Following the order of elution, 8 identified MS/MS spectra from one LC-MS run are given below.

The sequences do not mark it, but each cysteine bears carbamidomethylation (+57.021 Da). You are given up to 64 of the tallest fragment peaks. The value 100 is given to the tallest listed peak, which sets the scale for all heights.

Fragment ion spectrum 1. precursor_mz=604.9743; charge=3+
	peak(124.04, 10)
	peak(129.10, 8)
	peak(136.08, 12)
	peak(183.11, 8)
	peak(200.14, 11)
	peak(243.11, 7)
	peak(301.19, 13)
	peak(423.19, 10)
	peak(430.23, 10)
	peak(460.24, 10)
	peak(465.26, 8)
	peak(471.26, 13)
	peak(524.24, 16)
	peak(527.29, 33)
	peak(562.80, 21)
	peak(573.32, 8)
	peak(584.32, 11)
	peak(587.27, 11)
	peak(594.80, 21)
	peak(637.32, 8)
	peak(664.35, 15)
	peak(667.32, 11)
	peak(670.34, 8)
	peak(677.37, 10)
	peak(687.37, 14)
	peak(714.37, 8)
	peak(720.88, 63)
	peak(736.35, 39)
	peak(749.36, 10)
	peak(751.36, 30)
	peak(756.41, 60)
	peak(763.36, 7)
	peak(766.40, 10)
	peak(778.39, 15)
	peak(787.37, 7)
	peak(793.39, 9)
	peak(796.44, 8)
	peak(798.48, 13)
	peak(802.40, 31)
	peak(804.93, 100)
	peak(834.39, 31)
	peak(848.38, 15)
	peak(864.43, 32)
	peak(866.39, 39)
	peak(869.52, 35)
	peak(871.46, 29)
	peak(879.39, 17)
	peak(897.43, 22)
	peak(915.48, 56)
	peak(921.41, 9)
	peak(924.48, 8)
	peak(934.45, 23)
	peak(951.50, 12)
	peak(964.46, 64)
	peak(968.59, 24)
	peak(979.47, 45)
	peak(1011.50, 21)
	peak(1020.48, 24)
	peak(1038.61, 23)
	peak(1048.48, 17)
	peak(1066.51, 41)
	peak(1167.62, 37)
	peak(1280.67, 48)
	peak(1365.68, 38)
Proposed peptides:
* GM(ox)PASWEANRPSVIGPK, probability 90%
Molecular formula: C79H125N23O24S; Precursor error: +1.2 ppm; Stretches of unproven order: G1-M2, W6-E7, A8-I14, G15-K17
Matched peaks:
	peak(124.04, 10) <n/a>
	peak(129.10, 8) <y_1-H2O>
	peak(136.08, 12) <n/a>
	peak(183.11, 8) <n/a>
	peak(200.14, 11) <n/a>
	peak(243.11, 7) <n/a>
	peak(301.19, 13) <y_3>
	peak(423.19, 10) <n/a>
	peak(430.23, 10) <n/a>
	peak(460.24, 10) <n/a>
	peak(465.26, 8) <n/a>
	peak(471.26, 13) <n/a>
	peak(524.24, 16) <n/a>
	peak(527.29, 33) <n/a>
	peak(562.80, 21) <n/a>
	peak(573.32, 8) <n/a>
	peak(584.32, 11) <n/a>
	peak(587.27, 11) <n/a>
	peak(594.80, 21) <n/a>
	peak(637.32, 8) <n/a>
	peak(664.35, 15) <n/a>
	peak(667.32, 11) <n/a>
	peak(670.34, 8) <n/a>
	peak(677.37, 10) <y_12++>
	peak(687.37, 14) <n/a>
	peak(714.37, 8) <n/a>
	peak(720.88, 63) <y_13++>
	peak(736.35, 39) <n/a>
	peak(749.36, 10) <n/a>
	peak(751.36, 30) <n/a>
	peak(756.41, 60) <y_14++>
	peak(763.36, 7) <n/a>
	peak(766.40, 10) <n/a>
	peak(778.39, 15) <n/a>
	peak(787.37, 7) <n/a>
	peak(793.39, 9) <n/a>
	peak(796.44, 8) <n/a>
	peak(798.48, 13) <n/a>
	peak(802.40, 31) <n/a>
	peak(804.93, 100) <y_15++>
	peak(834.39, 31) <n/a>
	peak(848.38, 15) <n/a>
	peak(864.43, 32) <n/a>
	peak(866.39, 39) <n/a>
	peak(869.52, 35) <n/a>
	peak(871.46, 29) <n/a>
	peak(879.39, 17) <n/a>
	peak(897.43, 22) <n/a>
	peak(915.48, 56) <n/a>
	peak(921.41, 9) <n/a>
	peak(924.48, 8) <n/a>
	peak(934.45, 23) <n/a>
	peak(951.50, 12) <n/a>
	peak(964.46, 64) <n/a>
	peak(968.59, 24) <n/a>
	peak(979.47, 45) <n/a>
	peak(1011.50, 21) <n/a>
	peak(1020.48, 24) <n/a>
	peak(1038.61, 23) <y_10>
	peak(1048.48, 17) <n/a>
	peak(1066.51, 41) <n/a>
	peak(1167.62, 37) <n/a>
	peak(1280.67, 48) <n/a>
	peak(1365.68, 38) <n/a>
Likely also present: QVLDNLTM(ox)EK, charge 2, m/z 603.81; its peaks: y_3 423.19, y_4 524.24, y_6 751.36, y_7 866.39, y_8 979.47

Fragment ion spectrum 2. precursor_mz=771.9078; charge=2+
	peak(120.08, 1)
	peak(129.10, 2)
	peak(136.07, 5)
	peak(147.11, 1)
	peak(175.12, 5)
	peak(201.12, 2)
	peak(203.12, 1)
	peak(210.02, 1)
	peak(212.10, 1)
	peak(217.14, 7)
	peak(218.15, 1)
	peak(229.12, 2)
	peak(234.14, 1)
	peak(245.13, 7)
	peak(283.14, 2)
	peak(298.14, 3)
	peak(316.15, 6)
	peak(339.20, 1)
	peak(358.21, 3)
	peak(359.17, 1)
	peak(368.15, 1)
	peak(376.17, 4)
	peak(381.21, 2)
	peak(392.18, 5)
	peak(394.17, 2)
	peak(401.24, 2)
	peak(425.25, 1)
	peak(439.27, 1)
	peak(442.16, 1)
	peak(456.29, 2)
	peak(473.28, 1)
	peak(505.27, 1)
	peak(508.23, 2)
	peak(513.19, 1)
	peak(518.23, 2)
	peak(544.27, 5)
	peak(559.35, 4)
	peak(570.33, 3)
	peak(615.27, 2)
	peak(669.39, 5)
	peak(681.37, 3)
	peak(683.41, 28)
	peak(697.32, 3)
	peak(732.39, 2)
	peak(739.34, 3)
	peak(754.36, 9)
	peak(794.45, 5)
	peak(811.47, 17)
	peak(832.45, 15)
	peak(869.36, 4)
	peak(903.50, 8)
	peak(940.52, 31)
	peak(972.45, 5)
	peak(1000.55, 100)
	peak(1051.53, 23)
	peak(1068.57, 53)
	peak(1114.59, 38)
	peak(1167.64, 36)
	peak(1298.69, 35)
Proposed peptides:
* MIMVQEQPLQVAR, probability 99%
Molecular formula: C66H115N19O19S2; Precursor error: -3.1 ppm; Stretches of unproven order: M1-I2, P8-L9, Q10-A12
Matched peaks:
	peak(120.08, 1) <n/a>
	peak(129.10, 2) <n/a>
	peak(136.07, 5) <n/a>
	peak(147.11, 1) <n/a>
	peak(175.12, 5) <y_1>
	peak(201.12, 2) <n/a>
	peak(203.12, 1) <n/a>
	peak(210.02, 1) <n/a>
	peak(212.10, 1) <n/a>
	peak(217.14, 7) <a_2>
	peak(218.15, 1) <n/a>
	peak(229.12, 2) <n/a>
	peak(234.14, 1) <n/a>
	peak(245.13, 7) <b_2>
	peak(283.14, 2) <n/a>
	peak(298.14, 3) <n/a>
	peak(316.15, 6) <n/a>
	peak(339.20, 1) <int QPL>
	peak(358.21, 3) <n/a>
	peak(359.17, 1) <int MVQ>
	peak(368.15, 1) <n/a>
	peak(376.17, 4) <b_3>
	peak(381.21, 2) <n/a>
	peak(392.18, 5) <n/a>
	peak(394.17, 2) <n/a>
	peak(401.24, 2) <n/a>
	peak(425.25, 1) <n/a>
	peak(439.27, 1) <n/a>
	peak(442.16, 1) <n/a>
	peak(456.29, 2) <n/a>
	peak(473.28, 1) <y_4>
	peak(505.27, 1) <n/a>
	peak(508.23, 2) <n/a>
	peak(513.19, 1) <n/a>
	peak(518.23, 2) <n/a>
	peak(544.27, 5) <n/a>
	peak(559.35, 4) <n/a>
	peak(570.33, 3) <n/a>
	peak(615.27, 2) <n/a>
	peak(669.39, 5) <n/a>
	peak(681.37, 3) <n/a>
	peak(683.41, 28) <y_6>
	peak(697.32, 3) <n/a>
	peak(732.39, 2) <n/a>
	peak(739.34, 3) <n/a>
	peak(754.36, 9) <n/a>
	peak(794.45, 5) <y_7-NH3>
	peak(811.47, 17) <y_7>
	peak(832.45, 15) <n/a>
	peak(869.36, 4) <n/a>
	peak(903.50, 8) <n/a>
	peak(940.52, 31) <y_8>
	peak(972.45, 5) <n/a>
	peak(1000.55, 100) <n/a>
	peak(1051.53, 23) <n/a>
	peak(1068.57, 53) <y_9>
	peak(1114.59, 38) <n/a>
	peak(1167.64, 36) <y_10>
	peak(1298.69, 35) <y_11>

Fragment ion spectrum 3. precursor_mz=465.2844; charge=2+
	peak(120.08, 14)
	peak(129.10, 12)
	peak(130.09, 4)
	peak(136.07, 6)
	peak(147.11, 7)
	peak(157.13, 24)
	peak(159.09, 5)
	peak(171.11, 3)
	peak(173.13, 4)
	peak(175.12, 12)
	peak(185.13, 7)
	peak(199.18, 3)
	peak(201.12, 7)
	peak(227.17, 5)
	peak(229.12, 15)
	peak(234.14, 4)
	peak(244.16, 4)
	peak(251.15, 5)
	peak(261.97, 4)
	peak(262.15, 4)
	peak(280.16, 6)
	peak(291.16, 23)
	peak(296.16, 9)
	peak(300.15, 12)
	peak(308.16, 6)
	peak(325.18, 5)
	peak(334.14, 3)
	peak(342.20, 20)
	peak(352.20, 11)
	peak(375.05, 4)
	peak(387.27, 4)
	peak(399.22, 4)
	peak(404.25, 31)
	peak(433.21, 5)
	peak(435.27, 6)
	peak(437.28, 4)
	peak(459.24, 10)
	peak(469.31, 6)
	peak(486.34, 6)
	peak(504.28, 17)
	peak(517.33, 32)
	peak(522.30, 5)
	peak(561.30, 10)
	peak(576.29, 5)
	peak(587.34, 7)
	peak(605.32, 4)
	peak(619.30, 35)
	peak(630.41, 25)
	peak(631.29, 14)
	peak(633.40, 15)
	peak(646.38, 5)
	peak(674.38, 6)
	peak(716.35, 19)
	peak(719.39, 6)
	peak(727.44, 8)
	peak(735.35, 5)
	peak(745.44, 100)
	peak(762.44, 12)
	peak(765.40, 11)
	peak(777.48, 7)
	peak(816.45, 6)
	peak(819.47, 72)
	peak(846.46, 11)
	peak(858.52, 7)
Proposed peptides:
* ALDILLGSK, probability 99%
Molecular formula: C42H76N10O13; Precursor error: -5.5 ppm; Stretches of unproven order: none
Matched peaks:
	peak(120.08, 14) <n/a>
	peak(129.10, 12) <y_1-H2O>
	peak(130.09, 4) <y_1-NH3>
	peak(136.07, 6) <n/a>
	peak(147.11, 7) <y_1>
	peak(157.13, 24) <a_2>
	peak(159.09, 5) <n/a>
	peak(171.11, 3) <n/a>
	peak(173.13, 4) <n/a>
	peak(175.12, 12) <n/a>
	peak(185.13, 7) <b_2>
	peak(199.18, 3) <n/a>
	peak(201.12, 7) <n/a>
	peak(227.17, 5) <n/a>
	peak(229.12, 15) <n/a>
	peak(234.14, 4) <y_2>
	peak(244.16, 4) <n/a>
	peak(251.15, 5) <n/a>
	peak(261.97, 4) <n/a>
	peak(262.15, 4) <n/a>
	peak(280.16, 6) <n/a>
	peak(291.16, 23) <y_3>
	peak(296.16, 9) <n/a>
	peak(300.15, 12) <b_3>
	peak(308.16, 6) <n/a>
	peak(325.18, 5) <n/a>
	peak(334.14, 3) <n/a>
	peak(342.20, 20) <int LDI>
	peak(352.20, 11) <n/a>
	peak(375.05, 4) <n/a>
	peak(387.27, 4) <n/a>
	peak(399.22, 4) <n/a>
	peak(404.25, 31) <y_4>
	peak(433.21, 5) <n/a>
	peak(435.27, 6) <n/a>
	peak(437.28, 4) <n/a>
	peak(459.24, 10) <n/a>
	peak(469.31, 6) <n/a>
	peak(486.34, 6) <n/a>
	peak(504.28, 17) <n/a>
	peak(517.33, 32) <y_5>
	peak(522.30, 5) <n/a>
	peak(561.30, 10) <n/a>
	peak(576.29, 5) <n/a>
	peak(587.34, 7) <n/a>
	peak(605.32, 4) <n/a>
	peak(619.30, 35) <n/a>
	peak(630.41, 25) <y_6>
	peak(631.29, 14) <n/a>
	peak(633.40, 15) <n/a>
	peak(646.38, 5) <n/a>
	peak(674.38, 6) <n/a>
	peak(716.35, 19) <n/a>
	peak(719.39, 6) <n/a>
	peak(727.44, 8) <y_7-H2O>
	peak(735.35, 5) <n/a>
	peak(745.44, 100) <y_7>
	peak(762.44, 12) <n/a>
	peak(765.40, 11) <n/a>
	peak(777.48, 7) <n/a>
	peak(816.45, 6) <n/a>
	peak(819.47, 72) <n/a>
	peak(846.46, 11) <n/a>
	peak(858.52, 7) <y_8>
Likely also present: KVEFGLPDLESR, charge 3, m/z 463.91; its peaks: y_1 175.12, y_2 262.15, b_4 504.28, b_5 561.30, y_5 619.30, b_6 674.38, y_6 716.35

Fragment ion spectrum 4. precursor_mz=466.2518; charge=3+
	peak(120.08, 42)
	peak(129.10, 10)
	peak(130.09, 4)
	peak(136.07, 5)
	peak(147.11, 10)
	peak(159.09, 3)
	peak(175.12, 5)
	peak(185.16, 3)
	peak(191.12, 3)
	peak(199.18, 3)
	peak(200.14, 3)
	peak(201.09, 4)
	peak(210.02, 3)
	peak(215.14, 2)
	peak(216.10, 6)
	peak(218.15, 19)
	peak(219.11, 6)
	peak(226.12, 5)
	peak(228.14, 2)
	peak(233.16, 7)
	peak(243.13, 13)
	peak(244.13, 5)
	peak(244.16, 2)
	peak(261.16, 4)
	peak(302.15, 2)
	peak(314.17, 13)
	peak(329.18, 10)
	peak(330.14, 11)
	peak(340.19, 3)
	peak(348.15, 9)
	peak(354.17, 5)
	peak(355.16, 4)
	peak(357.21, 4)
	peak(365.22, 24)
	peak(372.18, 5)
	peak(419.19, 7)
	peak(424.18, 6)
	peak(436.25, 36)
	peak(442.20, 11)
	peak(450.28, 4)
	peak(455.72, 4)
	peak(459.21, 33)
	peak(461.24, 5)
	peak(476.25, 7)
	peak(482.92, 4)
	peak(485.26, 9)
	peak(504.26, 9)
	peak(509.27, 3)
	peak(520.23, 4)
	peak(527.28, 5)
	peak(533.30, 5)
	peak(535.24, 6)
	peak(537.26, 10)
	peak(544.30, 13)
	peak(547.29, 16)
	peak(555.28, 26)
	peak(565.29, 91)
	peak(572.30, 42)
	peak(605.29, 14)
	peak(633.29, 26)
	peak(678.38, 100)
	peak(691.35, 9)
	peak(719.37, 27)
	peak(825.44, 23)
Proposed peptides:
* DKSQLFIEAFAK, probability 98%
Molecular formula: C65H101N15O19; Precursor error: -4.5 ppm; Stretches of unproven order: D1-K2, S3-Q4
Matched peaks:
	peak(120.08, 42) <imm. F>
	peak(129.10, 10) <y_1-H2O>
	peak(130.09, 4) <y_1-NH3>
	peak(136.07, 5) <n/a>
	peak(147.11, 10) <y_1>
	peak(159.09, 3) <n/a>
	peak(175.12, 5) <n/a>
	peak(185.16, 3) <n/a>
	peak(191.12, 3) <int AF-CO>
	peak(199.18, 3) <n/a>
	peak(200.14, 3) <y_2-H2O>
	peak(201.09, 4) <int EA>
	peak(210.02, 3) <n/a>
	peak(215.14, 2) <int IE-CO>
	peak(216.10, 6) <int SQ>
	peak(218.15, 19) <y_2>
	peak(219.11, 6) <int AF>
	peak(226.12, 5) <b_2-H2O>
	peak(228.14, 2) <n/a>
	peak(233.16, 7) <int LF-CO>
	peak(243.13, 13) <int IE>
	peak(244.13, 5) <b_2>
	peak(244.16, 2) <n/a>
	peak(261.16, 4) <int LF>
	peak(302.15, 2) <n/a>
	peak(314.17, 13) <int IEA>
	peak(329.18, 10) <int SQL>
	peak(330.14, 11) <n/a>
	peak(340.19, 3) <n/a>
	peak(348.15, 9) <n/a>
	peak(354.17, 5) <n/a>
	peak(355.16, 4) <n/a>
	peak(357.21, 4) <n/a>
	peak(365.22, 24) <y_3>
	peak(372.18, 5) <n/a>
	peak(419.19, 7) <int EAFA>
	peak(424.18, 6) <n/a>
	peak(436.25, 36) <y_4>
	peak(442.20, 11) <b_4-NH3>
	peak(450.28, 4) <n/a>
	peak(455.72, 4) <n/a>
	peak(459.21, 33) <b_4>
	peak(461.24, 5) <int FIEA>
	peak(476.25, 7) <n/a>
	peak(482.92, 4) <n/a>
	peak(485.26, 9) <n/a>
	peak(504.26, 9) <n/a>
	peak(509.27, 3) <n/a>
	peak(520.23, 4) <n/a>
	peak(527.28, 5) <n/a>
	peak(533.30, 5) <n/a>
	peak(535.24, 6) <n/a>
	peak(537.26, 10) <n/a>
	peak(544.30, 13) <a_5>
	peak(547.29, 16) <y_5-H2O>
	peak(555.28, 26) <b_5-NH3>
	peak(565.29, 91) <y_5>
	peak(572.30, 42) <b_5>
	peak(605.29, 14) <n/a>
	peak(633.29, 26) <n/a>
	peak(678.38, 100) <y_6>
	peak(691.35, 9) <n/a>
	peak(719.37, 27) <b_6>
	peak(825.44, 23) <y_7>

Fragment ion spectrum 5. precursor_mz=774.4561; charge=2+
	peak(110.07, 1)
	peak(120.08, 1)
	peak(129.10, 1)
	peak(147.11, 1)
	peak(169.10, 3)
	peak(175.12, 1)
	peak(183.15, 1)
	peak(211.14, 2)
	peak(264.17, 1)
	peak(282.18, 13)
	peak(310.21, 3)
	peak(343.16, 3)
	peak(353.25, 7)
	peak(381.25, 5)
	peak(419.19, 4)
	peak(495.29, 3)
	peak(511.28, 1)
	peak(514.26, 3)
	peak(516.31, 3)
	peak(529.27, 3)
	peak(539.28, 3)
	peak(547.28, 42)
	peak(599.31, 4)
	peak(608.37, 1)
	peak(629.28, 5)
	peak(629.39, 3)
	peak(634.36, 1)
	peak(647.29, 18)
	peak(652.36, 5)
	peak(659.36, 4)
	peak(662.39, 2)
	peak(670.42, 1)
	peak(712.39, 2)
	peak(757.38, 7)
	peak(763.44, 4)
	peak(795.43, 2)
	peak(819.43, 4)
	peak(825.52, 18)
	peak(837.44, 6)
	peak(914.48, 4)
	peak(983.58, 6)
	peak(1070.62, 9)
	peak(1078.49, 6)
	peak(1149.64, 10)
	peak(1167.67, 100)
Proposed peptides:
* APLVPSGTPVINALAK, probability 99%
Molecular formula: C71H122N18O20; Precursor error: -6.9 ppm; Stretches of unproven order: A1-P2, G7-T8, P9-V10, N12-A15
Matched peaks:
	peak(110.07, 1) <n/a>
	peak(120.08, 1) <n/a>
	peak(129.10, 1) <y_1-H2O>
	peak(147.11, 1) <y_1>
	peak(169.10, 3) <b_2>
	peak(175.12, 1) <n/a>
	peak(183.15, 1) <int PL-CO>
	peak(211.14, 2) <int PL>
	peak(264.17, 1) <b_3-H2O>
	peak(282.18, 13) <b_3>
	peak(310.21, 3) <int PLV>
	peak(343.16, 3) <int PSGT>
	peak(353.25, 7) <a_4>
	peak(381.25, 5) <b_4>
	peak(419.19, 4) <n/a>
	peak(495.29, 3) <int PVINA>
	peak(511.28, 1) <n/a>
	peak(514.26, 3) <n/a>
	peak(516.31, 3) <y_5>
	peak(529.27, 3) <n/a>
	peak(539.28, 3) <int PSGTPV>
	peak(547.28, 42) <n/a>
	peak(599.31, 4) <n/a>
	peak(608.37, 1) <int PVINAL>
	peak(629.28, 5) <n/a>
	peak(629.39, 3) <y_6>
	peak(634.36, 1) <n/a>
	peak(647.29, 18) <n/a>
	peak(652.36, 5) <n/a>
	peak(659.36, 4) <n/a>
	peak(662.39, 2) <n/a>
	peak(670.42, 1) <n/a>
	peak(712.39, 2) <n/a>
	peak(757.38, 7) <n/a>
	peak(763.44, 4) <n/a>
	peak(795.43, 2) <n/a>
	peak(819.43, 4) <n/a>
	peak(825.52, 18) <y_8>
	peak(837.44, 6) <n/a>
	peak(914.48, 4) <n/a>
	peak(983.58, 6) <y_10>
	peak(1070.62, 9) <y_11>
	peak(1078.49, 6) <n/a>
	peak(1149.64, 10) <n/a>
	peak(1167.67, 100) <y_12>

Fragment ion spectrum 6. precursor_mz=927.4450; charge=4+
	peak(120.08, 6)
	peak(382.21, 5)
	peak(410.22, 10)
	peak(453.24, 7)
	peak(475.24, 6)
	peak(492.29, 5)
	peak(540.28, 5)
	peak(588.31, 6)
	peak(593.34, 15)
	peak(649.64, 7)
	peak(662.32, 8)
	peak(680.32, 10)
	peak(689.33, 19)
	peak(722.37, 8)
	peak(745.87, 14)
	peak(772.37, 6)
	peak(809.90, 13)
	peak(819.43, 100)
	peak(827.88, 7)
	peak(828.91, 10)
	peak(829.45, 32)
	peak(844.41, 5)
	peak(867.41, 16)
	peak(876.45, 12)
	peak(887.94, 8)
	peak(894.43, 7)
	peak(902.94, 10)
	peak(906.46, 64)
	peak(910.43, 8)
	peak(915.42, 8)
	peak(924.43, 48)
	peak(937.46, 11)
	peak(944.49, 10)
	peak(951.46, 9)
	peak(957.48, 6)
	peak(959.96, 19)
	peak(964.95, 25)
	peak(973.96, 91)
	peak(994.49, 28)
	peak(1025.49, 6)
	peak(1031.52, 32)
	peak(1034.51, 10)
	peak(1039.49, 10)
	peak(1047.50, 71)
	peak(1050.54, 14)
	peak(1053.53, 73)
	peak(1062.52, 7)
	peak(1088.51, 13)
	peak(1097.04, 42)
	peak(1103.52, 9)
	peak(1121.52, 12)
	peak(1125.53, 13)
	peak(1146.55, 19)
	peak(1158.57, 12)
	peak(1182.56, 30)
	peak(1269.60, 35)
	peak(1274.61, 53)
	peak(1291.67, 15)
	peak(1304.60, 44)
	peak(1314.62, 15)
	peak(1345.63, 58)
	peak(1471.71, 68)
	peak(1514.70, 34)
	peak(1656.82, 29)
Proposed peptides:
* GDHRPVTIGENSNIQDNVFVGSTSEFSPETFIGR, probability 99%
Molecular formula: C160H244N46O56; Precursor error: -4.1 ppm; Stretches of unproven order: G1-E10, N11-N13, S22-T23, I32-R34
Matched peaks:
	peak(120.08, 6) <imm. F>
	peak(382.21, 5) <n/a>
	peak(410.22, 10) <y_7++>
	peak(453.24, 7) <n/a>
	peak(475.24, 6) <n/a>
	peak(492.29, 5) <y_4>
	peak(540.28, 5) <n/a>
	peak(588.31, 6) <n/a>
	peak(593.34, 15) <y_5>
	peak(649.64, 7) <b_18+++>
	peak(662.32, 8) <n/a>
	peak(680.32, 10) <b_13-H2O++>
	peak(689.33, 19) <b_13++>
	peak(722.37, 8) <y_6>
	peak(745.87, 14) <b_14++>
	peak(772.37, 6) <n/a>
	peak(809.90, 13) <b_15++>
	peak(819.43, 100) <y_7>
	peak(827.88, 7) <n/a>
	peak(828.91, 10) <n/a>
	peak(829.45, 32) <n/a>
	peak(844.41, 5) <n/a>
	peak(867.41, 16) <b_16++>
	peak(876.45, 12) <n/a>
	peak(887.94, 8) <n/a>
	peak(894.43, 7) <n/a>
	peak(902.94, 10) <n/a>
	peak(906.46, 64) <y_8>
	peak(910.43, 8) <n/a>
	peak(915.42, 8) <b_17-H2O++>
	peak(924.43, 48) <b_17++>
	peak(937.46, 11) <n/a>
	peak(944.49, 10) <n/a>
	peak(951.46, 9) <n/a>
	peak(957.48, 6) <n/a>
	peak(959.96, 19) <n/a>
	peak(964.95, 25) <b_18-H2O++>
	peak(973.96, 91) <b_18++>
	peak(994.49, 28) <n/a>
	peak(1025.49, 6) <n/a>
	peak(1031.52, 32) <n/a>
	peak(1034.51, 10) <n/a>
	peak(1039.49, 10) <n/a>
	peak(1047.50, 71) <b_19++>
	peak(1050.54, 14) <n/a>
	peak(1053.53, 73) <y_9>
	peak(1062.52, 7) <b_10>
	peak(1088.51, 13) <b_20-NH3++>
	peak(1097.04, 42) <b_20++>
	peak(1103.52, 9) <n/a>
	peak(1121.52, 12) <b_31+++>
	peak(1125.53, 13) <b_21++>
	peak(1146.55, 19) <n/a>
	peak(1158.57, 12) <b_11-H2O>
	peak(1182.56, 30) <y_10>
	peak(1269.60, 35) <y_11>
	peak(1274.61, 53) <n/a>
	peak(1291.67, 15) <n/a>
	peak(1304.60, 44) <n/a>
	peak(1314.62, 15) <n/a>
	peak(1345.63, 58) <n/a>
	peak(1471.71, 68) <n/a>
	peak(1514.70, 34) <y_14>
	peak(1656.82, 29) <n/a>

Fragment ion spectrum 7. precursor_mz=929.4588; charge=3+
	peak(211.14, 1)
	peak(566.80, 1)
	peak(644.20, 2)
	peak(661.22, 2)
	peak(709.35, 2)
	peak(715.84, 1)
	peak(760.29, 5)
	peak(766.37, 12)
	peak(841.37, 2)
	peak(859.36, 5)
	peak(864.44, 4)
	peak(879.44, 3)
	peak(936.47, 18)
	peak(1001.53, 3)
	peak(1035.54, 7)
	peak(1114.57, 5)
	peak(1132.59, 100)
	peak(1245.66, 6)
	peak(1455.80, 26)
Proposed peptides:
* NGDCDVVVAGGSEAPIIPVGLGGFVACR, probability 90%
Molecular formula: C119H192N34O39S2; Precursor error: +0.7 ppm; Stretches of unproven order: N1-V6, A9-A14, P15-I16, G23-R28
Matched peaks:
	peak(211.14, 1) <int PI>
	peak(566.80, 1) <y_11++>
	peak(644.20, 2) <b_6-NH3>
	peak(661.22, 2) <b_6>
	peak(709.35, 2) <y_6>
	peak(715.84, 1) <n/a>
	peak(760.29, 5) <b_7>
	peak(766.37, 12) <y_7>
	peak(841.37, 2) <n/a>
	peak(859.36, 5) <b_8>
	peak(864.44, 4) <n/a>
	peak(879.44, 3) <y_8>
	peak(936.47, 18) <y_9>
	peak(1001.53, 3) <n/a>
	peak(1035.54, 7) <y_10>
	peak(1114.57, 5) <n/a>
	peak(1132.59, 100) <y_11>
	peak(1245.66, 6) <y_12>
	peak(1455.80, 26) <y_14>

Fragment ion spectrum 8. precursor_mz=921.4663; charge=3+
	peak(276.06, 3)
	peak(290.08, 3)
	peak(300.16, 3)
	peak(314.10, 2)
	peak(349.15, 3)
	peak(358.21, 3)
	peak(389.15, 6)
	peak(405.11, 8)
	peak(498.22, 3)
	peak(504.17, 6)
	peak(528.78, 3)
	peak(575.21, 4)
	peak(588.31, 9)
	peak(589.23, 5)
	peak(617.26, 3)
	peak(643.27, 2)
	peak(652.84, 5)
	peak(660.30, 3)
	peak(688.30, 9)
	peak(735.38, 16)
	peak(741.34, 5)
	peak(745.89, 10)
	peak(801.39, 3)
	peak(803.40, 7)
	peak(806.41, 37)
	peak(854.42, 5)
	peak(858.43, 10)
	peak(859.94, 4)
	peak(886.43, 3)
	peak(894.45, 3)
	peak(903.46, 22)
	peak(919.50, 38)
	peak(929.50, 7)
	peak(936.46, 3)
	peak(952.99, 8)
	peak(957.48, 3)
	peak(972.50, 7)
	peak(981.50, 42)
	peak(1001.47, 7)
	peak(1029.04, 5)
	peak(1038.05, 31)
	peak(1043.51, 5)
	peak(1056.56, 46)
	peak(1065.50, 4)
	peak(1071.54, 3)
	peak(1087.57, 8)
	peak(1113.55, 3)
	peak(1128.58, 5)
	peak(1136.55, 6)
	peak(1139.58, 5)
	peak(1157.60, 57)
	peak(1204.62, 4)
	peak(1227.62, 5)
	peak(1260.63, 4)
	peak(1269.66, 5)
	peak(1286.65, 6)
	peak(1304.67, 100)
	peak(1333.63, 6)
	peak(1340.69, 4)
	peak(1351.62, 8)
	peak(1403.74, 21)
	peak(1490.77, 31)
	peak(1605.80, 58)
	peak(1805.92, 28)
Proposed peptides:
* ALDCEVIGVSIDSVFTHLAFSQTPR, probability 99%
Molecular formula: C122H192N32O39S; Precursor error: +0.9 ppm; Stretches of unproven order: A1-D3, C4-E5, F15-T16, S21-R25
Matched peaks:
	peak(276.06, 3) <int DC>
	peak(290.08, 3) <int CE>
	peak(300.16, 3) <b_3>
	peak(314.10, 2) <n/a>
	peak(349.15, 3) <n/a>
	peak(358.21, 3) <n/a>
	peak(389.15, 6) <int LDC>
	peak(405.11, 8) <int DCE>
	peak(498.22, 3) <n/a>
	peak(504.17, 6) <int DCEV>
	peak(528.78, 3) <y_9++>
	peak(575.21, 4) <n/a>
	peak(588.31, 9) <y_5>
	peak(589.23, 5) <b_5>
	peak(617.26, 3) <n/a>
	peak(643.27, 2) <n/a>
	peak(652.84, 5) <y_11++>
	peak(660.30, 3) <a_6>
	peak(688.30, 9) <b_6>
	peak(735.38, 16) <y_6>
	peak(741.34, 5) <n/a>
	peak(745.89, 10) <y_13++>
	peak(801.39, 3) <n/a>
	peak(803.40, 7) <y_14++>
	peak(806.41, 37) <y_7>
	peak(854.42, 5) <n/a>
	peak(858.43, 10) <n/a>
	peak(859.94, 4) <y_15++>
	peak(886.43, 3) <n/a>
	peak(894.45, 3) <y_16-H2O++>
	peak(903.46, 22) <y_16++>
	peak(919.50, 38) <y_8>
	peak(929.50, 7) <n/a>
	peak(936.46, 3) <n/a>
	peak(952.99, 8) <y_17++>
	peak(957.48, 3) <b_9>
	peak(972.50, 7) <y_18-H2O++>
	peak(981.50, 42) <y_18++>
	peak(1001.47, 7) <n/a>
	peak(1029.04, 5) <y_19-H2O++>
	peak(1038.05, 31) <y_19++>
	peak(1043.51, 5) <n/a>
	peak(1056.56, 46) <y_9>
	peak(1065.50, 4) <n/a>
	peak(1071.54, 3) <n/a>
	peak(1087.57, 8) <y_20++>
	peak(1113.55, 3) <n/a>
	peak(1128.58, 5) <n/a>
	peak(1136.55, 6) <n/a>
	peak(1139.58, 5) <b_11-H2O>
	peak(1157.60, 57) <n/a>
	peak(1204.62, 4) <n/a>
	peak(1227.62, 5) <n/a>
	peak(1260.63, 4) <n/a>
	peak(1269.66, 5) <n/a>
	peak(1286.65, 6) <n/a>
	peak(1304.67, 100) <y_11>
	peak(1333.63, 6) <n/a>
	peak(1340.69, 4) <n/a>
	peak(1351.62, 8) <n/a>
	peak(1403.74, 21) <y_12>
	peak(1490.77, 31) <y_13>
	peak(1605.80, 58) <n/a>
	peak(1805.92, 28) <y_16>

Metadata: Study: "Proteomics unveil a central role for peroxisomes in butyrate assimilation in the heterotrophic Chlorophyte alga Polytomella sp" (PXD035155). The sample under study is from Polytomella sp. SAG 198.80. Digestion of the proteins employed trypsin. The mass spectrometer was Q Exactive HF.